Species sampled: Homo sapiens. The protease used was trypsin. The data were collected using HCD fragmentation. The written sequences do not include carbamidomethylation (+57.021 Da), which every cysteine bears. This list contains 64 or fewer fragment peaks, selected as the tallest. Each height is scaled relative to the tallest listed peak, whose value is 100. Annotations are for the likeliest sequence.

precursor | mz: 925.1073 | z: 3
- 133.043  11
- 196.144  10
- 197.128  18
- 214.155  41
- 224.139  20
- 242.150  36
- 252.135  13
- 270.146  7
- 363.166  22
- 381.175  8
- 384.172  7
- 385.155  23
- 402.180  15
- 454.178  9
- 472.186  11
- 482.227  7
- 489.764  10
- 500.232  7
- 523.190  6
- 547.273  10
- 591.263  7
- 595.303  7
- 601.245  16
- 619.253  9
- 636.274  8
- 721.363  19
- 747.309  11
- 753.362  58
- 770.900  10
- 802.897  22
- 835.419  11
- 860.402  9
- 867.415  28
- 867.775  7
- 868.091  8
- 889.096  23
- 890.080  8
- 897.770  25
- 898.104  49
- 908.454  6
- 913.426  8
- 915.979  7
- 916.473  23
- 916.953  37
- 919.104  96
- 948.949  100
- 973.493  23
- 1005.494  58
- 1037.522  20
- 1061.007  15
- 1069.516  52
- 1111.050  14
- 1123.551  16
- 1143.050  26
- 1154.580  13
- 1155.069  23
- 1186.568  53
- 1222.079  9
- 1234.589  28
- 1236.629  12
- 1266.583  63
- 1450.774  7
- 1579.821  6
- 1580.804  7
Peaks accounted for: 489.764 = y8^2+, 547.273 = y9^2+ +D, 753.362 = y12^2+ +PWE, 802.897 = y13^2+ +V, 867.415 = y14^2+ +E, 948.949 = y15^2+ +Y, 1005.494 = y16^2+ +I, 1069.516 = y17^2+ +Q, 1143.050 = y18^2+ +F, 1186.568 = y19^2+ +S, 1266.583 = y20^2+ +C, 242.150 = b2 +QL, 402.180 = b3 +C, 636.274 = b5 +SF, 721.363 = y12-CH4SO^2+, 770.900 = y13-CH4SO^2+, 835.419 = y14-CH4SO^2+, 916.953 = y15-CH4SO^2+, 973.493 = y16-CH4SO^2+, 1037.522 = y17-CH4SO^2+, 1061.007 = y17-NH3^2+, 1111.050 = y18-CH4SO^2+, 1234.589 = y20-CH4SO^2+, 224.139 = b2-H2O, 384.172 = b3-H2O, 385.155 = b3-NH3, 472.186 = b4-NH3, 619.253 = b5-NH3, 747.309 = b6-NH3, 860.402 = b7-NH3, 214.155 = a2, 919.104 = precursor-H2O^3+, 197.128 = internal-VP, 363.166 = internal-SFQ, 133.043 = imm(C(cam))
Shortlist:
- QLCSFQIYEVPWEDRM(ox)SLVNSR (very strong)
Modified residues: oxidation on M16 | Precursor error: +0.0 ppm | Matched intensity: 74% | Cleavages seen: 11 of 21 | Source protein: Cystatin-SA (CST2, P09228)